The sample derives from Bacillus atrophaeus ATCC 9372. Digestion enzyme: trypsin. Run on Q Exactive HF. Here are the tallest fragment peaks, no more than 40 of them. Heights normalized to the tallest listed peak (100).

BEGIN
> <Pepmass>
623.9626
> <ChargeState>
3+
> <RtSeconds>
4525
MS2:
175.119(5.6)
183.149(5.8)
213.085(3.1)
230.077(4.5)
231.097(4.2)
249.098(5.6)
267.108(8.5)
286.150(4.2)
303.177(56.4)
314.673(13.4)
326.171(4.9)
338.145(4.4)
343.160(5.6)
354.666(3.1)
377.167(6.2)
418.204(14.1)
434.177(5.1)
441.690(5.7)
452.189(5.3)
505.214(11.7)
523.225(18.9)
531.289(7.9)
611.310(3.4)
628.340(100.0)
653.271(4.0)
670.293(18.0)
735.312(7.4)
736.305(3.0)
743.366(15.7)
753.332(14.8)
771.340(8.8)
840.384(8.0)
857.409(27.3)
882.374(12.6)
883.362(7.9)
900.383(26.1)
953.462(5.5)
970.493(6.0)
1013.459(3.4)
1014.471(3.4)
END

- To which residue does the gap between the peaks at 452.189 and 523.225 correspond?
  The peaks are 71.036 apart, matching alanine (A) with residue mass 71.037.

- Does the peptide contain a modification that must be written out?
  Nope.

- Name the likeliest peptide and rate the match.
    EHANAFTELNDPIDQR (near certain)

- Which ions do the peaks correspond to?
  175.12 [y(1)], 213.09 [internal DP], 230.08 [internal ND], 231.10 [internal TE], 249.10 [b(2)-H2O], 267.11 [b(2)], 286.15 [y(2)-NH3], 303.18 [y(2)], 314.67 [y(5)²⁺], 326.17 [internal DPI], 338.15 [b(3)], 343.16 [internal LND], 377.17 [b(7)-H2O²⁺], 418.20 [y(3)], 434.18 [b(4)-H2O], 441.69 [b(8)-H2O²⁺], 452.19 [b(4)], 505.21 [b(5)-H2O], 523.23 [b(5)], 531.29 [y(4)], 611.31 [y(5)-NH3], 628.34 [y(5)], 653.27 [b(6)-NH3], 670.29 [b(6)], 743.37 [y(6)], 753.33 [b(7)-H2O], 771.34 [b(7)], 840.38 [y(7)-NH3], 857.41 [y(7)], 882.37 [b(8)-H2O], 883.36 [b(8)-NH3], 900.38 [b(8)], 953.46 [y(8)-NH3], 970.49 [y(8)], 1013.46 [b(9)], 1014.47 [b(9) iso1]

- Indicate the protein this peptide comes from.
  Lysine--tRNA ligase (lysS, A0ABN3ZEX4), residues 417 to 432.

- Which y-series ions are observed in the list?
  y1, y2, y3, y4, y5, y6, y7 and y8.

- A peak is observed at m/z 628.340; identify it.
  m/z 628.340 represents y(5), namely the last 5 residues (PIDQR), charge 1+.